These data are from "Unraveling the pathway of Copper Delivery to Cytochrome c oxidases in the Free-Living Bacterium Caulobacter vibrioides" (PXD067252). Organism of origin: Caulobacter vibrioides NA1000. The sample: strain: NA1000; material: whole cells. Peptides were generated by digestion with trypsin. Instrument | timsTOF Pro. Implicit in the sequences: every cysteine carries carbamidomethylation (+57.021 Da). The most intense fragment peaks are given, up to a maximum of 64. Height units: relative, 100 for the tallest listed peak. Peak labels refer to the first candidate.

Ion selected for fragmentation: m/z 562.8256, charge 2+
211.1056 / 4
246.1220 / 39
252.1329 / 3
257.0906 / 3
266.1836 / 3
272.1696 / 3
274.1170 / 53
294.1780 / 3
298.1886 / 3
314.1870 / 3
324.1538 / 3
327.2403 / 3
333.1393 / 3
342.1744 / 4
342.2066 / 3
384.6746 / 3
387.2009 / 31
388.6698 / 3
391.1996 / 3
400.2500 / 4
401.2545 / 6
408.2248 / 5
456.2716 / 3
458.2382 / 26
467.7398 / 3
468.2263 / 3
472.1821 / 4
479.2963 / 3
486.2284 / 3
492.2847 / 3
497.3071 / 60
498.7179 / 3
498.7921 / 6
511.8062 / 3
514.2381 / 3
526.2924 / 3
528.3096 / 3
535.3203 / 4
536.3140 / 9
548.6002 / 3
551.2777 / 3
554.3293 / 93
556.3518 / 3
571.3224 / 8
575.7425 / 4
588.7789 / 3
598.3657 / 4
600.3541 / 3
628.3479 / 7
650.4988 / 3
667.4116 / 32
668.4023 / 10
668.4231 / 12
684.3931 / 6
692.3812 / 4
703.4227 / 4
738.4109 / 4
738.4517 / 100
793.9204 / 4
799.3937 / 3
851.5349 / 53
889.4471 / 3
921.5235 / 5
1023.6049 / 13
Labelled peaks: a2 = 246.1220, internal-GPP = 252.1329, b2 = 274.1170, internal-PPV = 294.1780, b3 = 387.2009, y4 = 400.2500, b4 = 458.2382, y5 = 497.3071, y6 = 554.3293, b5 = 571.3224, b6 = 628.3479, y7 = 667.4116, y8 = 738.4517, y9 = 851.5349, b9 = 921.5235
Top hit: SWIALGPPVGK
Reliability: 99%
Modifications: none
Calculated mass: 1123.6390 Da
Mass error: -2.1 ppm
Intensity explained: 73%
Bonds covered: 7 of 10
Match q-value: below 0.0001
From protein: Oxacillin resistance-associated protein fmtC (CCNA_02127, A0A0H3C9V2)
Protein positions: 262-272
Taxon: Caulobacter vibrioides